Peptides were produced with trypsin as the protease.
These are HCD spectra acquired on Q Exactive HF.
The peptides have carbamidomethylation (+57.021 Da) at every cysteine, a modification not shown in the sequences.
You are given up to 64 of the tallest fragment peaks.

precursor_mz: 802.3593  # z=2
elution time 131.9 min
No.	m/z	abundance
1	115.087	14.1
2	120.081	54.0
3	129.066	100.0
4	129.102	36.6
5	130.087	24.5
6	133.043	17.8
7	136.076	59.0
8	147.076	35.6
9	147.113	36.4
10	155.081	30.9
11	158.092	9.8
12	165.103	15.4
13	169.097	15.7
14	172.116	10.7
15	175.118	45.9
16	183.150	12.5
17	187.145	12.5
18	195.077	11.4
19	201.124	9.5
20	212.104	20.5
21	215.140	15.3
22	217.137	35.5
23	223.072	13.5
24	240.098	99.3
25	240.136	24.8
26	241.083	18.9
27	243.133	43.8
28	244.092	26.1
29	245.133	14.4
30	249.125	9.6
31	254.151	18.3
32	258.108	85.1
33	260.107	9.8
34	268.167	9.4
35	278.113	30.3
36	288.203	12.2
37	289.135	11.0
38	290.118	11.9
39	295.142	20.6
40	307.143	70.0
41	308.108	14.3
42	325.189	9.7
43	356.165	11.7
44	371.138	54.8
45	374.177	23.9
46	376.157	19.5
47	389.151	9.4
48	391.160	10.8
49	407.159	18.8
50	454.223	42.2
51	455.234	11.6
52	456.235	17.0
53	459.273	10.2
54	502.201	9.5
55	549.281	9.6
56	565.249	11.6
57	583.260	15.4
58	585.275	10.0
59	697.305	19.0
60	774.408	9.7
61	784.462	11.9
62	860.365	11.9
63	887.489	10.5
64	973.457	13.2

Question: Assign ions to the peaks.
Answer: y1 at 147.113, y2 at 307.143, y3 at 454.223, y4 at 583.260, y5 at 697.305, y6 at 860.365, y7 at 973.457, b2 at 258.108, b3 at 389.151, y1-18 at 129.102, y1-17 at 130.087, y2-18 at 289.135, y2-17 at 290.118, y4-18 at 565.249, b2-18 at 240.098, b2-17 at 241.083, b3-18 at 371.138, internal-MLE-18 at 356.165, internal-MLE at 374.177, internal-YNE at 407.159, immonium F at 120.081, immonium C(cam) at 133.043, immonium Y at 136.076

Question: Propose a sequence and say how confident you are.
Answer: EQMLELYNEFCK
Estimated confidence: 99%

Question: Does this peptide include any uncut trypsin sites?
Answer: None present.